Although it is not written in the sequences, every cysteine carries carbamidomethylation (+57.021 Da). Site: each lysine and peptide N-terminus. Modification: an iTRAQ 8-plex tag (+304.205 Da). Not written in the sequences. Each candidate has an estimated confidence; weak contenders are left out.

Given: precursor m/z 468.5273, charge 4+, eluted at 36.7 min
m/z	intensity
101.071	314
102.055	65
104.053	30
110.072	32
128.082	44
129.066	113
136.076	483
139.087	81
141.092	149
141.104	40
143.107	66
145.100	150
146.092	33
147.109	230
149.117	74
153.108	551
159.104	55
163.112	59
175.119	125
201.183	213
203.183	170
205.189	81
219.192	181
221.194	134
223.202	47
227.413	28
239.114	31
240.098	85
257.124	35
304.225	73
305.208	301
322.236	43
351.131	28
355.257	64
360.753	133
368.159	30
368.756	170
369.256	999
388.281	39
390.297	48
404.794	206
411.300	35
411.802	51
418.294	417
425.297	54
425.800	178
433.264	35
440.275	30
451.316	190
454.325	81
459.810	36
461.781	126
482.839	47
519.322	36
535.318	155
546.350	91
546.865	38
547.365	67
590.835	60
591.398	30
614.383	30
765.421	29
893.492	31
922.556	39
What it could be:
- IQQQFSDLKR	0.99
Modifications: only the fixed ones
Chemical formula: C69[13C]14H139N23[15N]2O23
Matched intensity: 23%
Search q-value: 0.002
Protein: Pre-mRNA-processing factor 6 (PRPF6, A0A8C2NRB5)
Residues whose order the peaks leave open: S6-D7, L8-K9
Assignments: b1 418.294, imm(Q) 101.071, tag ion 305.208, y6^2 535.318, y3^2 360.753, y5^2 461.781, y1 175.119, b2 546.350, y7-17^2 590.835, a1 390.297, y5 922.556

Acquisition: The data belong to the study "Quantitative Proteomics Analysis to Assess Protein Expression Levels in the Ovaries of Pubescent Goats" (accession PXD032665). The sample derives from Capra hircus. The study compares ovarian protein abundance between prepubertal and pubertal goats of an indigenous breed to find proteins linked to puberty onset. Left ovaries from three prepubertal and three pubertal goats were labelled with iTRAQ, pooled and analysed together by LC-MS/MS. Experimental condition: strain: Anhui white goat; material: ovary; itraq mix: prepubertal and pubertal ovaries. Protease for the digest: trypsin. For these measurements the instrument was Q Exactive HF.